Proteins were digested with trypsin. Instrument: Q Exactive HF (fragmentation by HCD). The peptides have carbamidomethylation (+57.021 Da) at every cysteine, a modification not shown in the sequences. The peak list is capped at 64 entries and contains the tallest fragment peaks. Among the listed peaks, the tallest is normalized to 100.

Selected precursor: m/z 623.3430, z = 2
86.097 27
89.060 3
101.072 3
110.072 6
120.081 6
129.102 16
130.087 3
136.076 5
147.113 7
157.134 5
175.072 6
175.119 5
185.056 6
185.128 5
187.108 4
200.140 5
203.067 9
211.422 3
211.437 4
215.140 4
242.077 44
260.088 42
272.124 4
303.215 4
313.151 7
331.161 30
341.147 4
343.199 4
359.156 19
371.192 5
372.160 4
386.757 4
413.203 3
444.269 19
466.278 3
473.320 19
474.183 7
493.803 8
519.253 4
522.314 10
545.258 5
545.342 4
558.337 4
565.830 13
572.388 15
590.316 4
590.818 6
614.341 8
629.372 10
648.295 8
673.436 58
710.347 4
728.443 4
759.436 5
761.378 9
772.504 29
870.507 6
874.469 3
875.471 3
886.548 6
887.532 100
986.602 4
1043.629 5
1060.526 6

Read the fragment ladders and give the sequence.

The 2+ precursor ion, m/z 623.3430, has neutral mass 1244.671 Da.

y series, C-terminal end first, starting from the mass of water plus a proton (19.018):
y1 147.113: +128.095 = K
y2 303.215: +156.102 = R
y4 473.320: +170.105 = possibly A + V, or G + L/I
y5 572.388: +99.068 = V
y6 673.436: +101.048 = T
y7 772.504: +99.068 = V
y8 887.532: +115.028 = a gap consistent with D
y9 986.602: +99.070 = V
y10 1043.629: +57.027 = G
Last y ion to MH+: 202.05 = possibly D + S

b series, N-terminal residue first, counted from a proton (1.007):
b2 203.067: +202.060 = possibly A + M, or D + S
b3 260.088: +57.021 = G
b4 359.156: +99.068 = V
b5 474.183: +115.027 = a gap consistent with D

Putting the steps together: [202.060 Da]GV[115.027 Da]VTV[170.105 Da]RK. This is not a full sequence.

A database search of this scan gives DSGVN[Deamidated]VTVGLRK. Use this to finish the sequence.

The gap of 202.060 is DS, calculated 202.059.
The gap of 115.027 is N[Deamidated], calculated 115.027.
The gap of 170.105 is GL, calculated 170.106.
Calculated mass 1244.672 Da; observed 1244.671 Da.

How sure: firm, 99%
What each peak is: 147.113 [y1+], 303.215 [y2+], 473.320 [y4+], 572.388 [y5+], 673.436 [y6+], 772.504 [y7+], 386.757 [y7++], 887.532 [y8+], 444.269 [y8++], 986.602 [y9+], 493.803 [y9++], 1043.629 [y10+], 522.314 [y10++], 565.830 [y11++], 203.067 [b2+], 260.088 [b3+], 359.156 [b4+], 474.183 [b5+], 129.102 [y1-H2O+], 130.087 [y1-NH3+], 870.507 [y8-NH3+], 185.056 [b2-H2O+], 242.077 [b3-H2O+], 341.147 [b4-H2O+], 175.072 [a2+], 331.161 [a4+], 614.341 [precursor-H2O++], 272.124 [int. GVN[Deamidated]], 371.192 [int. GVN[Deamidated]V], 86.097 [imm. L/I]